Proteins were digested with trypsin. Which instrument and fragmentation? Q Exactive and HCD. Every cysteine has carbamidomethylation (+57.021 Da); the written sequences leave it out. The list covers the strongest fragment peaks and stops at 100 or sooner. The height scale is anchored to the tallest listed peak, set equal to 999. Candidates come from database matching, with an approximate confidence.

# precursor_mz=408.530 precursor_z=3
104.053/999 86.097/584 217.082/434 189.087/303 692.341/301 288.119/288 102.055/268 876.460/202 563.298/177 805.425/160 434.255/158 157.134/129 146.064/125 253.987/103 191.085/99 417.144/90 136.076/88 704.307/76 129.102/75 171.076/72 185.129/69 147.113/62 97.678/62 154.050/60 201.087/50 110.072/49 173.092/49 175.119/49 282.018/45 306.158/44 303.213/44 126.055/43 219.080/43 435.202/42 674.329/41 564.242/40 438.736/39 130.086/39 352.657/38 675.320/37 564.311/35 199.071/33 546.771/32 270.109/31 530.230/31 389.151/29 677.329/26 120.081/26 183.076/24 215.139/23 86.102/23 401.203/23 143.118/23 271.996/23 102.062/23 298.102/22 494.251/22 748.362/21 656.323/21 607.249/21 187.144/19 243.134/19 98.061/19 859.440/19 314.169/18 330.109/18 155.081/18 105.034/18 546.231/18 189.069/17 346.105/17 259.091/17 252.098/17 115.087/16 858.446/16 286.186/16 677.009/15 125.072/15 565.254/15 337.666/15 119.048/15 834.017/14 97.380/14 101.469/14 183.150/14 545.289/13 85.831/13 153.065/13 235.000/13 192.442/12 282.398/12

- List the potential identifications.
  MSEALEEMRK 0.99

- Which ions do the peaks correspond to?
  104.053 immonium M
86.097 immonium L/I
217.082 internal SE
189.087 internal SE-CO
692.341 y(5)
288.119 internal SEA
102.055 immonium E
876.460 y(7)
563.298 y(4)
805.425 y(6)
434.255 y(3)
157.134 internal AL-CO
191.085 a(2)
129.102 y(1)-H2O
185.129 internal AL
147.113 y(1)
201.087 internal EA
173.092 internal EA-CO
303.213 y(2)
219.080 b(2)
674.329 y(5)-H2O
438.736 y(7)++
130.086 y(1)-NH3
675.320 y(5)-NH3
199.071 internal SE-H2O
546.771 y(9)++
270.109 internal SEA-H2O
530.230 b(9)-H2O++
183.076 internal EA-H2O
215.139 internal LE-CO
401.203 internal SEAL
494.251 y(8)-H2O++
243.134 internal LE
859.440 y(7)-NH3
314.169 internal EAL
330.109 b(3)-H2O
546.231 internal EEMR
259.091 internal EE
858.446 y(7)-H2O
286.186 y(2)-NH3
337.666 y(5)-H2O++
545.289 y(4)-H2O

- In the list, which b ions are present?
  b2.

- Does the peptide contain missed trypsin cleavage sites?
  The peptide has 1, after R9.

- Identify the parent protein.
  Uncharacterized protein (LtaPh_3315600, A0A640KQV2, Leishmania tarentolae), residues 97 to 106.